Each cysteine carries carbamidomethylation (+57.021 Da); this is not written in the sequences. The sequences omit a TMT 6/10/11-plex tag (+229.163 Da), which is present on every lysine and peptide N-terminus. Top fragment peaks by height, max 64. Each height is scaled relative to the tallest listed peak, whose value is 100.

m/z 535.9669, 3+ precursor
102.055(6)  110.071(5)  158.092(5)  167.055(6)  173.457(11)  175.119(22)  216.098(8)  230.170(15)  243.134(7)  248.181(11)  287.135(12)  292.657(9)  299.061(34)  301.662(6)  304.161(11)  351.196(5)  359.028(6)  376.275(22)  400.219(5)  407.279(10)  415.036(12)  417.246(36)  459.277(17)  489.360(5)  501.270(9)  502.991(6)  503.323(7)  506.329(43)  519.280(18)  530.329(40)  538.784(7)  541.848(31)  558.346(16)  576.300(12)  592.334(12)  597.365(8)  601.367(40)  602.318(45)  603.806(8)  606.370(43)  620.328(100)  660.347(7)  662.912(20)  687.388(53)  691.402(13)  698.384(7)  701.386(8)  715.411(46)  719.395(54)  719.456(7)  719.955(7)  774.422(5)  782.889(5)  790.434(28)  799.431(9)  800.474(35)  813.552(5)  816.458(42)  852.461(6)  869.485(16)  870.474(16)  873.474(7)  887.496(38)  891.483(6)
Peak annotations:
102.055: imm E
158.092: y1-NH3
175.119: y1
216.098: internal-TN
230.170: whole tag
243.134: internal-LE
287.135: y2-NH3
304.161: y2
400.219: b2-H2O
417.246: y3
501.270: b3-H2O
519.280: b3
530.329: y4
592.334: a4
601.367: y5
602.318: b4-H2O
620.328: b4
691.402: a5
698.384: y6-NH3
701.386: b5-H2O
715.411: y6
719.395: b5
790.434: b6
799.431: y7-NH3
816.458: y7
869.485: y8-H2O
870.474: y8-NH3
873.474: b7-H2O
887.496: y8
891.483: b7
Proposed peptides:
1. MGTTVATNALLER (secure, 99%)
Chemical formula: C65[13C]4H121N18[15N]O22S
Monoisotopic mass: 1604.8759 Da
Mass error: +1.9 ppm
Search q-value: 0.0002
Source protein: 5-oxoprolinase (OPLAH, O14841)
Position in protein: 79-91
Species: Homo sapiens

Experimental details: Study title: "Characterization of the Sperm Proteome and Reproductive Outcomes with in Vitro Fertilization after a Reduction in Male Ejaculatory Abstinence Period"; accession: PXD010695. Taxonomy: Homo sapiens. Experimental condition: material: sperm from semen; clinical group: normal. Digest: trypsin. Note that the data were acquired on Orbitrap Fusion with HCD fragmentation.